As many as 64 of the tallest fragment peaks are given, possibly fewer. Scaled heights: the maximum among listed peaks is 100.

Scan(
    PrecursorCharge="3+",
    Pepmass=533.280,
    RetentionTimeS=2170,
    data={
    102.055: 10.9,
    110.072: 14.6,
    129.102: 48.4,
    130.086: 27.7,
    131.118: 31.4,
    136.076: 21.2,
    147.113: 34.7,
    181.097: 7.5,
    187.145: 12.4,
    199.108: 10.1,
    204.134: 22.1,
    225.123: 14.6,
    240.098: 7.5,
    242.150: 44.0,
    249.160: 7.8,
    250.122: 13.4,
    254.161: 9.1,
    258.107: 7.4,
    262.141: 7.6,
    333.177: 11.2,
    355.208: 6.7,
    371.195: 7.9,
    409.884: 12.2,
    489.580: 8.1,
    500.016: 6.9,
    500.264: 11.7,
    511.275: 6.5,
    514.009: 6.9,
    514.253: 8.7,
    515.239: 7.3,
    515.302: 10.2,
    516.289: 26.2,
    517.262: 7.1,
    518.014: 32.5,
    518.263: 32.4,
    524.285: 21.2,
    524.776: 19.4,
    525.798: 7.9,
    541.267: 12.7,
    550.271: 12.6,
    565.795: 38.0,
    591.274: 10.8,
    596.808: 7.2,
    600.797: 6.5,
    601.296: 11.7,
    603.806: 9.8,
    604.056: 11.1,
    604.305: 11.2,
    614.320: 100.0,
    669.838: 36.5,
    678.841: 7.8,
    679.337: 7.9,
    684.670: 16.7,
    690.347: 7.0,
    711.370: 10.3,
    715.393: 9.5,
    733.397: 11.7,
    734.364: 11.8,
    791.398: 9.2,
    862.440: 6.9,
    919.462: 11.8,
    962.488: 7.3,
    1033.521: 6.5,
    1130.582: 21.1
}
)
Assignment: LQEPPASSVREAADK
Reliability: 99%
Other possibilities: none close
Mods: none; Molecular formula: C67H112N20O25; Bonds covered: 8 of 14; Stretches of unproven order: L1-Q2, S7-A12
Ions assigned: Imm-E 102.055 | y1-H2O 129.102 | y1-NH3 130.086 | y1 147.113 | b2-NH3 225.123 | int. QE-H2O 240.098 | b2 242.150 | int. QE 258.107 | y2 262.141 | y3 333.177 | b3 371.195 | y12+++ 409.884 | y5-H2O 515.239 | y10++ 517.262 | b10-H2O++ 524.285 | b10-NH3++ 524.776 | y11++ 565.795 | y12++ 614.320 | y13-H2O++ 669.838 | y13++ 678.841 | y13++ 13C 679.337 | y14-NH3++ 734.364 | y9 962.488 | y10 1033.521 | y11 1130.582

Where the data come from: Taxon: Mus musculus. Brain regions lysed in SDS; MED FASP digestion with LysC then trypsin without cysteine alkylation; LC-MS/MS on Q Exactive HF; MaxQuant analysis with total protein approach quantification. Recorded for this sample: strain: C57BL/10J; extract: SDS lysate, MED FASP LysC and trypsin digest. Digestion was done with trypsin. Fragmentation was carried out by HCD, with Q Exactive HF as the instrument.